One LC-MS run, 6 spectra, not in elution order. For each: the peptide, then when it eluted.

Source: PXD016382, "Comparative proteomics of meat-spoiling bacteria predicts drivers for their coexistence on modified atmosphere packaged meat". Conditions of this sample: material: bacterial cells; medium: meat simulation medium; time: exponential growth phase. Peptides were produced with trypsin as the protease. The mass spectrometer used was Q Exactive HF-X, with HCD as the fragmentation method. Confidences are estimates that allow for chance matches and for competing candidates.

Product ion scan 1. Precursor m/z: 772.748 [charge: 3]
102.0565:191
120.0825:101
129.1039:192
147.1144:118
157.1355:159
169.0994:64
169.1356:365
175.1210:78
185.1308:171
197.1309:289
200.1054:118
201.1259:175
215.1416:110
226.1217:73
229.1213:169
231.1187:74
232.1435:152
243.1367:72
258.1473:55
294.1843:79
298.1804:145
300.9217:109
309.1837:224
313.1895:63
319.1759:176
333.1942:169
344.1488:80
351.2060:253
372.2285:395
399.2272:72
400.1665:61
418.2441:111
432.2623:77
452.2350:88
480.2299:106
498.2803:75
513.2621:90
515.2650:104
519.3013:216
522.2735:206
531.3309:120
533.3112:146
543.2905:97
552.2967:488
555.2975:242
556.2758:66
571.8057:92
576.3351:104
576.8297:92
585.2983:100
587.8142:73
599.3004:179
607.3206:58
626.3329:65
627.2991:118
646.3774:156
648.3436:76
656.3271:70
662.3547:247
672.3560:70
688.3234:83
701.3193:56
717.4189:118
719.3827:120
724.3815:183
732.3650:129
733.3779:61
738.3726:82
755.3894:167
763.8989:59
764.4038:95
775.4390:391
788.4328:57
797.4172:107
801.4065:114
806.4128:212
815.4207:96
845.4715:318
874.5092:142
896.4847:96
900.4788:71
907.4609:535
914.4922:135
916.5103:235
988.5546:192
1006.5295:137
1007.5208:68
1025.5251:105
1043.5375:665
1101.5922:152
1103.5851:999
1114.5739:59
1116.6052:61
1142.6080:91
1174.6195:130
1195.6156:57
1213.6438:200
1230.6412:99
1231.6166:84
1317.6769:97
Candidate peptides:
  EILKDTDVEVAPVTSAEFPQK 99%
Fragment annotation:
| m/z | ion |
|---|---|
| 102.0565 | a1 |
| 120.0825 | imm. F |
| 129.1039 | y1-H2O |
| 147.1144 | y1 |
| 169.0994 | int. AP |
| 169.1356 | int. PV-CO |
| 197.1309 | int. PV |
| 201.1259 | int. VT |
| 215.1416 | a2 |
| 226.1217 | int. PQ |
| 243.1367 | b2 |
| 258.1473 | y2-NH3 |
| 298.1804 | int. PVT |
| 372.2285 | y3 |
| 399.2272 | int. VEVA |
| 513.2621 | b9-H2O^2 |
| 519.3013 | y4 |
| 522.2735 | b9^2 |
| 543.2905 | y10-H2O^2 |
| 552.2967 | y10^2 |
| 571.8057 | b10^2 |
| 585.2983 | int. PVTSAE |
| 587.8142 | y11^2 |
| 607.3206 | b11^2 |
| 648.3436 | y5 |
| 719.3827 | y6 |
| 797.4172 | b7-H2O |
| 806.4128 | y7 |
| 815.4207 | b7 |
| 896.4847 | b8-H2O |
| 907.4609 | y8 |
| 914.4922 | b8 |
| 1006.5295 | y9 |
| 1025.5251 | b9-H2O |
| 1043.5375 | b9 |
| 1103.5851 | y10 |
| 1142.6080 | b10 |
| 1174.6195 | y11 |
| 1213.6438 | b11 |
Another precursor seems to contribute: VEDTGQAGAWLVSGR (2+, m/z 773.40): y1 175.1210, b2 229.1213, y2 232.1435, y3 319.1759, b3 344.1488, y4 418.2441, y5 531.3309, b7 701.3193, y8 845.4715, y9 916.5103, y11 1101.5922, y13 1317.6769
Retention time: 48.3 min

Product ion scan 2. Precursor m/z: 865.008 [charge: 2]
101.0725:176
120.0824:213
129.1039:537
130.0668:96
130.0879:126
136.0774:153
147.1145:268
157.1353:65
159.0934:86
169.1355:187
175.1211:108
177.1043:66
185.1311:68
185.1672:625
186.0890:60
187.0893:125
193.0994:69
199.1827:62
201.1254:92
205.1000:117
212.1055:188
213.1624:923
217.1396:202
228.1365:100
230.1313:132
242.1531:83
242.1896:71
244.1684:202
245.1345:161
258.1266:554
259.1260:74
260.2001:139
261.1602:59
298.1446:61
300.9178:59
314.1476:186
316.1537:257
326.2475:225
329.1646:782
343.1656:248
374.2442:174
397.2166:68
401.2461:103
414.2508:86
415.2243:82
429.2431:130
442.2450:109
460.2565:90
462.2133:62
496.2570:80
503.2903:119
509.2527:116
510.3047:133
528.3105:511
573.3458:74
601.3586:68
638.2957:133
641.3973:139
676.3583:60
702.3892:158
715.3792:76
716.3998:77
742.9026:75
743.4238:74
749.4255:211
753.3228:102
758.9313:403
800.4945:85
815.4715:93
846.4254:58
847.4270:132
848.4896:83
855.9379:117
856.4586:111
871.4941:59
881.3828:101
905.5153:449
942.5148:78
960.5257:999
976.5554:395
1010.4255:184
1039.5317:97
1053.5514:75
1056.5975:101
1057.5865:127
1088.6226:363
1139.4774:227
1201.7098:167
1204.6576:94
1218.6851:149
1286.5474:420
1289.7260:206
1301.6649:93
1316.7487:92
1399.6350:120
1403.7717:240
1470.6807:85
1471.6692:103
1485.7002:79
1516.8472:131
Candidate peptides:
  VIISDIKPFNVENLK 99%
Fragment annotation:
| m/z | ion |
|---|---|
| 120.0824 | imm. F |
| 129.1039 | y1-H2O |
| 130.0879 | y1-NH3 |
| 147.1145 | y1 |
| 185.1672 | a2 |
| 213.1624 | b2 |
| 242.1896 | y2-H2O |
| 260.2001 | y2 |
| 298.1446 | int. ISD-H2O |
| 316.1537 | int. ISD |
| 326.2475 | b3 |
| 343.1656 | int. NVE |
| 374.2442 | y3 |
| 429.2431 | int. IISD |
| 503.2903 | y4 |
| 528.3105 | b5 |
| 601.3586 | y10^2 |
| 641.3973 | b6 |
| 702.3892 | y12^2 |
| 716.3998 | y6 |
| 758.9313 | y13^2 |
| 815.4715 | y14^2 |
| 942.5148 | y8-H2O |
| 960.5257 | y8 |
| 1088.6226 | y9 |
| 1201.7098 | y10 |
| 1316.7487 | y11 |
| 1403.7717 | y12 |
| 1516.8472 | y13 |
Another precursor seems to contribute: AWAIFEEQDEGNYR (2+, m/z 864.40): y1 175.1211, b2 258.1266, b3 329.1646, y4 509.2527, y5 638.2957, y6 753.3228, y7 881.3828, y8 1010.4255, y9 1139.4774, y10 1286.5474, y11 1399.6350
Retention time: 53.0 min

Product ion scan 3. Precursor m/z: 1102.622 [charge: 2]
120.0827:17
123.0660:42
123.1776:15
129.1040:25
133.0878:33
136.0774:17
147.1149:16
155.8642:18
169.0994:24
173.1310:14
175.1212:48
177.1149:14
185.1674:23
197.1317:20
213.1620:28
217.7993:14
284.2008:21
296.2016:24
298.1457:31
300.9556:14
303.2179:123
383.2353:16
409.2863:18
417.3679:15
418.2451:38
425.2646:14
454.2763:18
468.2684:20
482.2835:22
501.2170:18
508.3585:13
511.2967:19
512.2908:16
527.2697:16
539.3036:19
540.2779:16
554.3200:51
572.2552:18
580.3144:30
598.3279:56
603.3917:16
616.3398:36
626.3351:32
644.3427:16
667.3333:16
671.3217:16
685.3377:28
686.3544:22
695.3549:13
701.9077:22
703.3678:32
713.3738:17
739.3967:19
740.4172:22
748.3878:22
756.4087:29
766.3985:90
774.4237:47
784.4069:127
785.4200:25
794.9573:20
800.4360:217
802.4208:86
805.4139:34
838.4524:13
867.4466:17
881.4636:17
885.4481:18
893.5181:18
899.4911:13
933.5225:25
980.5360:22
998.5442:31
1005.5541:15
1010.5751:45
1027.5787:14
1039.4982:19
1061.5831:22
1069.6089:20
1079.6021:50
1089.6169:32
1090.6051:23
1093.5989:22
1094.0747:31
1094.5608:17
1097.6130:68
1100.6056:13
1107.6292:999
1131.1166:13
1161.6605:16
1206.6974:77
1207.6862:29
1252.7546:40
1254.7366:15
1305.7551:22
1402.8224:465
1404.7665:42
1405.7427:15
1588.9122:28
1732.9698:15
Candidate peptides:
  LVASTGSWPVVPPIPGIDDKR 99%
Fragment annotation:
| m/z | ion |
|---|---|
| 175.1212 | y1 |
| 185.1674 | a2 |
| 197.1317 | int. PV |
| 213.1620 | b2 |
| 284.2008 | b3 |
| 296.2016 | int. PVV |
| 303.2179 | y2 |
| 418.2451 | y3 |
| 454.2763 | b5-H2O |
| 482.2835 | int. WPVV |
| 511.2967 | b6-H2O |
| 554.3200 | y10^2 |
| 598.3279 | b7-H2O |
| 603.3917 | int. PVVPPI |
| 616.3398 | b7 |
| 686.3544 | y6-NH3 |
| 701.9077 | y13^2 |
| 774.4237 | a8 |
| 784.4069 | b8-H2O |
| 794.9573 | y14^2 |
| 800.4360 | y7 |
| 802.4208 | b8 |
| 881.4636 | b9-H2O |
| 980.5360 | b10-H2O |
| 998.5442 | b10 |
| 1010.5751 | y9 |
| 1079.6021 | b11-H2O |
| 1089.6169 | y10-H2O |
| 1090.6051 | y10-NH3 |
| 1097.6130 | b11 |
| 1107.6292 | y10 |
| 1206.6974 | y11 |
| 1305.7551 | y12 |
| 1402.8224 | y13 |
| 1588.9122 | y14 |
| 1732.9698 | y16 |
Retention time: 57.8 min

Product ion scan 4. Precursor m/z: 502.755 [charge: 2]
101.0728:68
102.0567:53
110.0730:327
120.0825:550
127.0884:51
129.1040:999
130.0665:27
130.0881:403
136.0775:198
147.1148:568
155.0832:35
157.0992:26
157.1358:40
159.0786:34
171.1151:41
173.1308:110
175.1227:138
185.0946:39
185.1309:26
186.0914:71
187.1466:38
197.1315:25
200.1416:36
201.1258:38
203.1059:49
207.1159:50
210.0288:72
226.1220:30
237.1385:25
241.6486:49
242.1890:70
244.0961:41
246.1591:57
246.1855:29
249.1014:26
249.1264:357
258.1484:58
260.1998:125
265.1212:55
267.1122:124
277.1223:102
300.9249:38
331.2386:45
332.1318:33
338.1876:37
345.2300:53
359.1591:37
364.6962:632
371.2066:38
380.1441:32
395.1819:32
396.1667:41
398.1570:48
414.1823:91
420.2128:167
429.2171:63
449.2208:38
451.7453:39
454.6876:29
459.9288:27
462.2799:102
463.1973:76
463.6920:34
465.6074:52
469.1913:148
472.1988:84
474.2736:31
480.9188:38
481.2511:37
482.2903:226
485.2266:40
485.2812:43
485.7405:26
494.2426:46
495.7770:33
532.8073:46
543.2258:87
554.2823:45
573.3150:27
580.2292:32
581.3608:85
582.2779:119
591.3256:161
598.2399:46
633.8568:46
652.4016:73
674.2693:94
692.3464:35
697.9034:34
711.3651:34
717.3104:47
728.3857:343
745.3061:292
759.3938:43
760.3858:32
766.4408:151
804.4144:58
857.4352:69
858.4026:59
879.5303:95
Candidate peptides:
  FEHEMAIK 99%
Fragment annotation:
| m/z | ion |
|---|---|
| 102.0567 | imm. E |
| 110.0730 | imm. H |
| 120.0825 | imm. F |
| 129.1040 | y1-H2O |
| 130.0881 | y1-NH3 |
| 147.1148 | y1 |
| 157.1358 | int. AI-CO |
| 185.1309 | int. AI |
| 249.1014 | int. EH-H2O |
| 249.1264 | a2 |
| 260.1998 | y2 |
| 267.1122 | int. EH |
| 277.1223 | b2 |
| 331.2386 | y3 |
| 332.1318 | int. EMA |
| 364.6962 | y6^2 |
| 380.1441 | int. HEM-H2O |
| 398.1570 | int. HEM |
| 414.1823 | b3 |
| 420.2128 | y7-H2O^2 |
| 429.2171 | y7^2 |
| 462.2799 | y4 |
| 469.1913 | int. HEMA |
| 494.2426 | prec-NH3^2 |
| 543.2258 | b4 |
| 573.3150 | y5-H2O |
| 591.3256 | y5 |
| 674.2693 | b5 |
| 711.3651 | y6-NH3 |
| 717.3104 | a6 |
| 728.3857 | y6 |
| 745.3061 | b6 |
| 857.4352 | y7 |
Another precursor seems to contribute: IKTTGQLNAVHVAR (3+, m/z 503.30): y1 175.1227, b2 242.1890, y2 246.1591, y3 345.2300, y4 482.2903, y5 581.3608, y6 652.4016, y7 766.4408, y8 879.5303
Retention time: 31.7 min

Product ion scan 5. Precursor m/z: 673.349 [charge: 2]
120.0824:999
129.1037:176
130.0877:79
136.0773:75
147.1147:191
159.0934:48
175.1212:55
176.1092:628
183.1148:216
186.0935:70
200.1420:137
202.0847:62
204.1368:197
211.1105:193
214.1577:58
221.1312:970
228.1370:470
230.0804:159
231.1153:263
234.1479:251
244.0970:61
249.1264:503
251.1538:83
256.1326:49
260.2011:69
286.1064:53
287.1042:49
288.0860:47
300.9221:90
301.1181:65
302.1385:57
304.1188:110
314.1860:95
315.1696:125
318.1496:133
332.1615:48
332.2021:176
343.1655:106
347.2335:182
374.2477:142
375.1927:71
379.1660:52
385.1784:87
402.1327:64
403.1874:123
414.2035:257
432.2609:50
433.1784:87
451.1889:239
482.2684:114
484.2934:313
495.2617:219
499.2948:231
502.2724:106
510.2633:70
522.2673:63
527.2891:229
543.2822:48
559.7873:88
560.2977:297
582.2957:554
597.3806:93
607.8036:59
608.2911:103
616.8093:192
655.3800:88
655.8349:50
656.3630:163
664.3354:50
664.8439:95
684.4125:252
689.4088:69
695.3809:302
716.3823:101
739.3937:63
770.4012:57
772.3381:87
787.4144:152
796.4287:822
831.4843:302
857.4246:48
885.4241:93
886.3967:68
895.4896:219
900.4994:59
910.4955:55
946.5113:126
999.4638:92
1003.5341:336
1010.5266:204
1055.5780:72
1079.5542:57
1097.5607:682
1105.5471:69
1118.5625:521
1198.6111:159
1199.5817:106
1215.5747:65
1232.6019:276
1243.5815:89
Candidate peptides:
  INDGDFSLHLSK 99%
Fragment annotation:
| m/z | ion |
|---|---|
| 120.0824 | imm. F |
| 129.1037 | y1-H2O |
| 130.0877 | y1-NH3 |
| 147.1147 | y1 |
| 200.1420 | a2 |
| 211.1105 | b2-NH3 |
| 228.1370 | b2 |
| 234.1479 | y2 |
| 287.1042 | int. NDG |
| 288.0860 | int. DGD |
| 315.1696 | a3 |
| 343.1655 | b3 |
| 347.2335 | y3 |
| 402.1327 | int. NDGD |
| 484.2934 | y4 |
| 502.2724 | y9^2 |
| 559.7873 | y10^2 |
| 597.3806 | y5 |
| 607.8036 | y11-H2O^2 |
| 608.2911 | y11-NH3^2 |
| 616.8093 | y11^2 |
| 684.4125 | y6 |
| 831.4843 | y7 |
| 946.5113 | y8 |
| 999.4638 | b9 |
| 1003.5341 | y9 |
| 1118.5625 | y10 |
| 1199.5817 | b11 |
| 1215.5747 | y11-NH3 |
| 1232.6019 | y11 |
Another precursor seems to contribute: FTSDVTLSYQGK (2+, m/z 673.34): y2 204.1368, b2 249.1264, b4 451.1889, y4 495.2617, y5 582.2957, y6 695.3809, y7 796.4287, y9 1010.5266, y10 1097.5607, y11 1198.6111
Retention time: 44.5 min

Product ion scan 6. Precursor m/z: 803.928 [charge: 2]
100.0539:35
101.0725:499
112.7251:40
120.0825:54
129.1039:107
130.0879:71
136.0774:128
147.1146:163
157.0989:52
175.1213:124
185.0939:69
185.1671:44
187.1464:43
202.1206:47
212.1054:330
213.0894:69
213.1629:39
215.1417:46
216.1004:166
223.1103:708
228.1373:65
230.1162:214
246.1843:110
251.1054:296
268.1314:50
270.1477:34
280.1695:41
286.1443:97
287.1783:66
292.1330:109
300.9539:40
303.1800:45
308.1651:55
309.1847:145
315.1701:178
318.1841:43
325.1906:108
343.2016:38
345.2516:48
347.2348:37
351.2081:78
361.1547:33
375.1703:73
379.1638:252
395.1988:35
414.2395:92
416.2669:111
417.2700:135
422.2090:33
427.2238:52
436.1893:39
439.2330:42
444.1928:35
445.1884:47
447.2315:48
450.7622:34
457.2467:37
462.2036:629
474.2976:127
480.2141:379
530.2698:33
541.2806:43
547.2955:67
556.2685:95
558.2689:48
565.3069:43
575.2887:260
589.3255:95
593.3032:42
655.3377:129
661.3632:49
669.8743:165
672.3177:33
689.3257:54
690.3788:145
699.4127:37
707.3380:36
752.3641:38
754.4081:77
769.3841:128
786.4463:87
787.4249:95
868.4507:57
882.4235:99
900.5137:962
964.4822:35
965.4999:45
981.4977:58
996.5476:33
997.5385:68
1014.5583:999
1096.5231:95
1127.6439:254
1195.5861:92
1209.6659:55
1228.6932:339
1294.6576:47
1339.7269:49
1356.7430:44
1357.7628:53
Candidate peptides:
  SYQTINPLTDEVVK 99%
Fragment annotation:
| m/z | ion |
|---|---|
| 101.0725 | imm. Q |
| 129.1039 | y1-H2O |
| 130.0879 | y1-NH3 |
| 136.0774 | imm. Y |
| 147.1146 | y1 |
| 187.1464 | int. TI-CO |
| 202.1206 | int. QT-CO |
| 212.1054 | int. NP |
| 215.1417 | int. TI |
| 223.1103 | a2 |
| 228.1373 | int. IN |
| 230.1162 | int. QT |
| 246.1843 | y2 |
| 251.1054 | b2 |
| 292.1330 | int. YQ |
| 325.1906 | int. INP |
| 343.2016 | int. QTI |
| 345.2516 | y3 |
| 361.1547 | b3-H2O |
| 379.1638 | b3 |
| 427.2238 | int. PLTD |
| 450.7622 | y8^2 |
| 457.2467 | int. QTIN |
| 462.2036 | b4-H2O |
| 474.2976 | y4 |
| 480.2141 | b4 |
| 556.2685 | int. PLTDE |
| 565.3069 | a5 |
| 575.2887 | b5-H2O |
| 589.3255 | y5 |
| 593.3032 | b5 |
| 655.3377 | int. PLTDEV |
| 669.8743 | y12-H2O^2 |
| 690.3788 | y6 |
| 707.3380 | b6 |
| 900.5137 | y8 |
| 996.5476 | y9-H2O |
| 997.5385 | y9-NH3 |
| 1014.5583 | y9 |
| 1127.6439 | y10 |
| 1228.6932 | y11 |
| 1339.7269 | y12-NH3 |
| 1356.7430 | y12 |
Retention time: 49.6 min